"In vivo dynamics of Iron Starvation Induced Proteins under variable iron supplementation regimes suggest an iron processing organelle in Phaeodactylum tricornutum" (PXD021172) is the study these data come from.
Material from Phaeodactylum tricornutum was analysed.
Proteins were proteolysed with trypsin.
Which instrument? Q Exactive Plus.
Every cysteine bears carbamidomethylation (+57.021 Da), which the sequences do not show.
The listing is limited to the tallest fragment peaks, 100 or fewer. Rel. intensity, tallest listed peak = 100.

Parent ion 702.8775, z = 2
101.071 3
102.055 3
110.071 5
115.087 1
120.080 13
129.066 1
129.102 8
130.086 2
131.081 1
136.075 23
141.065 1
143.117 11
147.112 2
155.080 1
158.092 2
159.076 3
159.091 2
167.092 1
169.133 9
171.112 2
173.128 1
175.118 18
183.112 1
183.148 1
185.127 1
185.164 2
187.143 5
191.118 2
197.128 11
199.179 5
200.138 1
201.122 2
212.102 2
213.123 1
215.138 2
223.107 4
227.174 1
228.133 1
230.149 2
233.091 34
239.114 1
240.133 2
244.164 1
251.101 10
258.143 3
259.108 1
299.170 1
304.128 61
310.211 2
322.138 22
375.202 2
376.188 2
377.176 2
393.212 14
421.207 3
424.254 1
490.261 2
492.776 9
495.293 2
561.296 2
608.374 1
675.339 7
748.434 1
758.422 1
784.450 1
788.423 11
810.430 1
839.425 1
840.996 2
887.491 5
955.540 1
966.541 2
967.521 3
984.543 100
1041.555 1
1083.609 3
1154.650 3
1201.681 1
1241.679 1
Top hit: YSAVPVINALSDR
Posterior probability: 99%
Next best: none in contention
Mods: none
Precursor error: -0.3 ppm
Share of listed intensity explained: 82%
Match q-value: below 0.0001
Organism: Phaeodactylum tricornutum
Observed mass: 1403.740 Da
Annotation:
- int(SA-CO), 131.081
- imm(Y), 136.075
- int(SA-H2O), 141.065
- int(AV-CO), 143.117
- y1-NH3+, 158.092
- int(SA), 159.076
- int(VP-CO), 169.133
- int(AV), 171.112
- int(LS-CO), 173.128
- y1+, 175.118
- int(LS-H2O), 183.112
- int(AL), 185.127
- int(VP), 197.128
- int(IN-CO), 200.138
- int(LS), 201.122
- a2+, 223.107
- int(IN), 228.133
- b2-H2O+, 233.091
- int(SAV-H2O), 240.133
- b2+, 251.101
- int(SAV), 258.143
- int(INA), 299.170
- b3-H2O+, 304.128
- int(PVI), 310.211
- b3+, 322.138
- y3+, 377.176
- a4+, 393.212
- b4+, 421.207
- int(PVIN), 424.254
- y4+, 490.261
- y9++, 492.776
- int(PVINA), 495.293
- y5+, 561.296
- int(PVINAL), 608.374
- y6+, 675.339
- y7+, 788.423
- y8+, 887.491
- y9-H2O+, 966.541
- y9-NH3+, 967.521
- y9+, 984.543
- y10+, 1083.609
- y11+, 1154.650
- y12+, 1241.679